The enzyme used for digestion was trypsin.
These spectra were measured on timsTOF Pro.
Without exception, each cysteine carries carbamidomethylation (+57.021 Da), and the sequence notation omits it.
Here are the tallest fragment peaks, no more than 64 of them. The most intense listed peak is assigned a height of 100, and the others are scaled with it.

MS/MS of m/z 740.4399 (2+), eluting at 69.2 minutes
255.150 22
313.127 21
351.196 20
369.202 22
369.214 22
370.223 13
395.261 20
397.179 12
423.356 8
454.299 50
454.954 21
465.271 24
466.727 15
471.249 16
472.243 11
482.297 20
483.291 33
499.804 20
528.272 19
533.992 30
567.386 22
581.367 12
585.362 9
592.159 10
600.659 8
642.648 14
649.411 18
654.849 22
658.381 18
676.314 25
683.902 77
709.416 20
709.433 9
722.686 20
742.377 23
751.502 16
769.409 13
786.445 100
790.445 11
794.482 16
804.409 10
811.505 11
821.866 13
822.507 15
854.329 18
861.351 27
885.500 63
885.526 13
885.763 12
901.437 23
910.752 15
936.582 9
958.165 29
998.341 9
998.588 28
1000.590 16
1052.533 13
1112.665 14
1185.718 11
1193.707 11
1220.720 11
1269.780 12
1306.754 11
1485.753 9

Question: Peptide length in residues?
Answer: Its length is 13 residues.

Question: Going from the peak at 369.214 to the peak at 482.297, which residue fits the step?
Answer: Gap 113.083: leucine or isoleucine (L/I), residue mass 113.084.

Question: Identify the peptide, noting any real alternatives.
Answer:
1. IPSALLVQLIQER [near certain]

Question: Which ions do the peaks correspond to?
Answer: 658.38 y5 | 786.45 y6 | 885.53 y7 | 998.59 y8 | 499.80 y8^2 | 683.90 y12^2 | 369.21 b4 | 482.30 b5 | 822.51 b8 | 528.27 y4-17 | 769.41 y6-17 | 351.20 b4-18 | 454.30 a5 | 483.29 QLIQ internal | 581.37 PSALLV internal

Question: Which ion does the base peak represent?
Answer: The ion y6 accounts for m/z 786.445: the last 6 residues (QLIQER), charge 1+.

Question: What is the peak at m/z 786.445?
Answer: The peak at m/z 786.445 comes from y6, that is, the last 6 residues (QLIQER), charge 1+.

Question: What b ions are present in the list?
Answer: b4, b5 and b8.